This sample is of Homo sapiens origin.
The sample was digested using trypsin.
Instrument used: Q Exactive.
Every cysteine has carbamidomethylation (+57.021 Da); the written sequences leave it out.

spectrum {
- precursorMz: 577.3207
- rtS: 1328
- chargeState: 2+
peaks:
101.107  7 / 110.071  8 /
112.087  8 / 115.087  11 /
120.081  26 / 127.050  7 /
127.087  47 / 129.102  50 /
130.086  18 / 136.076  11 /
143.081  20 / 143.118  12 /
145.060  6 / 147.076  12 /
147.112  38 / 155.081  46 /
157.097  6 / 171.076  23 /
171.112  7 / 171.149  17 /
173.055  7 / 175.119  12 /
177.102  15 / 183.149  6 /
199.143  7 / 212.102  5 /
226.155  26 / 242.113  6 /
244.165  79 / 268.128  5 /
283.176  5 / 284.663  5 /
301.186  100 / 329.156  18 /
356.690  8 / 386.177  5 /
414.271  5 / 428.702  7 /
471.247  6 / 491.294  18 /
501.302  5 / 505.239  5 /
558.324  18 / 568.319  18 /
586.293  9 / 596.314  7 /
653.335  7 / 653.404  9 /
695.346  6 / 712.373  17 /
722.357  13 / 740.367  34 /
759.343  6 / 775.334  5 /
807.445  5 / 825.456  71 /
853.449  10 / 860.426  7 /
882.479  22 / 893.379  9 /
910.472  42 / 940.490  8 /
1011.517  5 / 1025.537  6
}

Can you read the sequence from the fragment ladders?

The neutral mass of the precursor (m/z 577.3207, 2+) is 1152.627 Da.

y-ion series, C-terminus onward, starting at 19.018 (water plus a proton):
y1 147.112: +128.094 = K
y2 244.165: +97.053 = P
y3 301.186: +57.021 = G
y4 414.271: +113.085 = L/I
y5 501.302: +87.031 = S
y6 558.324: +57.022 = G
Last y ion to whole peptide (MH+): 595.31 = an unresolved gap

b ions in order from the N-terminus, measured from a proton (1.007):
b2 173.055: +172.048 = possibly D + G (order not shown)
b3 329.156: +156.101 = R
b4 386.177: +57.021 = G
b6 596.314: +210.137 = possibly L/I + P (order not shown)
b7 653.335: +57.021 = G
b8 740.367: +87.032 = S
b9 853.449: +113.082 = L/I
b10 910.472: +57.023 = G
Last b ion to whole peptide (MH+, less water): 225.15 = possibly K + P (order not shown)

Reading, N- to C-terminus: <gap 172.048>RG<gap 210.137>GSLGPK (unresolved stretches are given as masses). Read L as L or I.

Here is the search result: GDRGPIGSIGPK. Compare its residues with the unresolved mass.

172.048 Da is GD, whose residues add up to 172.048.
210.137 Da is PI, whose residues add up to 210.137.
Calculated mass 1152.625 Da; observed 1152.627 Da.

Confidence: almost certain
Peak annotations: 147.112: y1 | 244.165: y2 | 301.186: y3 | 414.271: y4 | 501.302: y5 | 558.324: y6 | 491.294: y10^2+ | 173.055: b2 | 329.156: b3 | 386.177: b4 | 596.314: b6 | 653.335: b7 | 740.367: b8 | 853.449: b9 | 910.472: b10 | 129.102: y1-H2O | 130.086: y1-NH3 | 226.155: y2-H2O | 283.176: y3-H2O | 722.357: b8-H2O | 145.060: a2 | 712.373: a8 | 825.456: a9 | 882.479: a10 | 568.319: prec-H2O^2+ | 127.087: internal-GP-CO | 143.118: internal-IG-CO | 155.081: internal-GP | 171.112: internal-IG | 101.107: imm(K) | 112.087: imm(R-NH3)